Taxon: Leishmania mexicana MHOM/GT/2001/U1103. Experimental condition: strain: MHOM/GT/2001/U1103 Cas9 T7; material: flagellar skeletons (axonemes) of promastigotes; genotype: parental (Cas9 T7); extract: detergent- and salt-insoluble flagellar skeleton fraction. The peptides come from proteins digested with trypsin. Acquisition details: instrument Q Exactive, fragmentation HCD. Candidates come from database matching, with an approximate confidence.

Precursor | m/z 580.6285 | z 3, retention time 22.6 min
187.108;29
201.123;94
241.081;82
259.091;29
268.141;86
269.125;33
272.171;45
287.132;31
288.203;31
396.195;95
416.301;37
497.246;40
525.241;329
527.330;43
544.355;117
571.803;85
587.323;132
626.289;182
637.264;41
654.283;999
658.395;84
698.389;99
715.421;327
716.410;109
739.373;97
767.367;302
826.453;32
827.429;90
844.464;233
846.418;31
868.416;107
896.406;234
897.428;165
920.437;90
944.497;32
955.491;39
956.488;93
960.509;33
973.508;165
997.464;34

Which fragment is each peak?
241.081 int(EE-H2O), 259.091 int(EE), 268.141 b2, 396.195 b3, 416.301 y3, 497.246 a4, 525.241 b4, 527.330 y4-NH3, 544.355 y4, 626.289 a5, 637.264 b5-NH3, 654.283 b5, 658.395 y5, 698.389 y6-NH3, 715.421 y6, 739.373 a6, 767.367 b6, 826.453 y7-H2O, 827.429 y7-NH3, 844.464 y7, 868.416 a7, 896.406 b7, 955.491 y8-H2O, 956.488 y8-NH3, 973.508 y8

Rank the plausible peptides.
[-17.0265]-QRQEEIEEGNQLRK
How sure: secure

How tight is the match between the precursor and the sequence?
The calculated value is m/z 580.6272, and the resulting error is +2.2 ppm.

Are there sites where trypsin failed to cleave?
n = 2; after R2 and R13.

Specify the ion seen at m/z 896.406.
For m/z 896.406, the assignment is b7: the first 7 residues (QRQEEIE), charge 1+.